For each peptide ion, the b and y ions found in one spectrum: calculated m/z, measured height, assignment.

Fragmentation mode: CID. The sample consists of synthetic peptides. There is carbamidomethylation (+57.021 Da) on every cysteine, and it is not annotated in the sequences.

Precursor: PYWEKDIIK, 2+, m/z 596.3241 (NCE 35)
(931.525,100) y7,
(932.451,50) b7,
(547.798,45) y8++,
(1045.535,34) b8,
(745.445,30) y6,
(466.266,20) y7++,
(466.729,20) b7++,
(261.123,20) b2,
(616.403,18) y5,
(373.226,16) y6++,
(373.281,16) y3,
(819.367,16) b6,
(576.245,14) b4,
(488.308,12) y4,
(1094.588,12) y8,
(447.203,9) b3,
(704.340,8) b5,
(260.197,6) y2,
(523.271,3) b8++,
(410.187,1) b6++

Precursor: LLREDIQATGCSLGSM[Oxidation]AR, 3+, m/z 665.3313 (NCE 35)
(537.245,100) y5,
(729.375,51) b13++,
(629.316,43) b11++,
(480.223,31) y4,
(874.919,26) b16++,
(757.885,26) b14++,
(650.329,21) y6,
(737.361,21) y7,
(954.413,19) y9,
(910.438,14) b17++,
(393.191,13) y3,
(627.346,13) b5,
(627.782,13) y12++,
(520.790,13) b9++,
(528.234,13) y10++,
(897.392,11) y8,
(868.489,11) b7,
(801.401,10) b15++,
(939.526,10) b8,
(470.267,8) b8++,
(740.430,8) b6,
(246.156,8) y2,
(449.199,7) y8++,
(672.832,7) b12++,
(477.710,6) y9++,
(434.748,5) b7++,
(940.951,5) y17++,
(1055.461,5) y10,
(512.319,5) b4,
(369.184,5) y7++,
(1040.573,4) b9,
(563.753,4) y11++,
(1126.498,4) y11,
(370.719,3) b6++,
(884.409,3) y16++,
(1097.595,3) b10,
(684.324,3) y13++,
(383.277,2) b3,
(806.359,1) y15++,
(325.668,1) y6++,
(1257.626,1) b11,
(1344.658,1) b12,
(269.126,1) y5++,
(314.177,1) b5++,
(227.175,1) b2

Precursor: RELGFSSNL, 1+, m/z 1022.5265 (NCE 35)
(891.432,100) b8,
(777.389,28) b7,
(690.357,17) b6,
(603.325,12) b5,
(399.235,7) b3,
(456.257,7) b4,
(737.383,6) y7,
(866.425,5) y8,
(567.277,4) y5,
(420.209,3) y4,
(624.299,2) y6,
(286.151,2) b2

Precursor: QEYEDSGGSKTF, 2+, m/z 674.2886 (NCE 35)
(665.241,100) b5,
(591.749,7) b11++,
(683.336,7) y7,
(267.134,6) y2,
(596.304,6) y6,
(798.363,6) y8,
(1090.469,5) y10,
(545.738,4) y10++,
(927.405,4) y9,
(1081.443,3) b10,
(395.229,3) y3,
(539.282,3) y5,
(482.261,2) y4,
(258.108,2) b2,
(421.172,1) b3,
(550.214,1) b4,
(610.259,1) y11++,
(953.348,1) b9,
(541.225,1) b10++,
(464.206,1) y9++,
(866.316,1) b8,
(752.273,1) b6,
(1182.491,1) b11,
(1219.511,1) y11,
(809.295,1) b7

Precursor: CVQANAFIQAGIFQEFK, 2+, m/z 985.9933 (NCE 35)
(1067.552,100) y9,
(868.456,76) y7,
(698.351,71) y5,
(939.493,68) y8,
(1180.636,61) y10,
(1327.704,61) y11,
(1273.636,33) b12,
(1103.530,32) b10,
(904.435,31) b8,
(856.444,28) y15++,
(1512.785,25) y13,
(644.282,21) b6,
(1398.742,21) y12,
(791.350,20) b7,
(551.282,18) y4,
(1032.493,17) b9,
(1420.704,17) b13,
(811.435,15) y6,
(1583.822,14) y14,
(388.165,12) b3,
(792.414,11) y14++,
(459.202,10) b4,
(573.245,10) b5,
(423.224,9) y3,
(1548.763,9) b14,
(1160.552,8) b11,
(1677.805,7) b15,
(534.280,5) y9++,
(294.181,5) y2,
(756.896,4) y13++,
(1824.874,4) b16,
(1711.880,3) y15,
(470.250,2) y8++,
(664.356,1) y11++,
(1810.949,1) y16

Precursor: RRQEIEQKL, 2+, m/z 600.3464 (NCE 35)
(534.799,100) b8++,
(406.722,15) b6++,
(470.752,9) b7++,
(812.437,8) b6,
(522.296,6) y8++,
(441.268,6) b3,
(570.311,5) b4,
(630.382,4) y5,
(313.210,4) b2,
(517.298,4) y4,
(260.197,3) y2,
(683.395,3) b5,
(285.659,3) b4++,
(388.255,2) y3,
(887.483,2) y7,
(259.153,1) y4++,
(940.496,1) b7,
(1043.584,1) y8,
(759.425,1) y6,
(380.216,1) y6++,
(342.201,1) b5++